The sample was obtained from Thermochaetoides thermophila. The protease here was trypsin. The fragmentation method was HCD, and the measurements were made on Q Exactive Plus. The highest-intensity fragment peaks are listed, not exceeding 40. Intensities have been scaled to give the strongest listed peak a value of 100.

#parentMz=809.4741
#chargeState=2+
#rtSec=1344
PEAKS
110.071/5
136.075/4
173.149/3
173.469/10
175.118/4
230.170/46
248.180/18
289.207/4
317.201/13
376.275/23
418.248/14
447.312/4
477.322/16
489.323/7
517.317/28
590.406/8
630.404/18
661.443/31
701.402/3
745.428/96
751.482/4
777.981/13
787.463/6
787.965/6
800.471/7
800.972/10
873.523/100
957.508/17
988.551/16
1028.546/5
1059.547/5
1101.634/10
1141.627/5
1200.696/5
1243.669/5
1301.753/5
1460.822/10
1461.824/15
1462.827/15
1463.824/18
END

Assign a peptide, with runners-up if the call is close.
(+229.16)-STVIDPDALTK(+229.16), 99%

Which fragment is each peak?
376.28: y1
477.32: y2
590.41: y3
661.44: y4
873.52: y6
988.55: y7
1101.63: y8
1200.70: y9
1301.75: y10
317.20: b1
418.25: b2
517.32: b3
630.40: b4
745.43: b5
957.51: b7
1028.55: b8
1141.63: b9
289.21: a1
489.32: a3
800.47: prec-H2O²⁺
230.17: cleaved tag
800.97: prec-H2O²⁺ M+1

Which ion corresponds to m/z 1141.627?
m/z: 1141.627 | Ion: b9 | Description: the first 9 residues (STVIDPDAL), charge 1+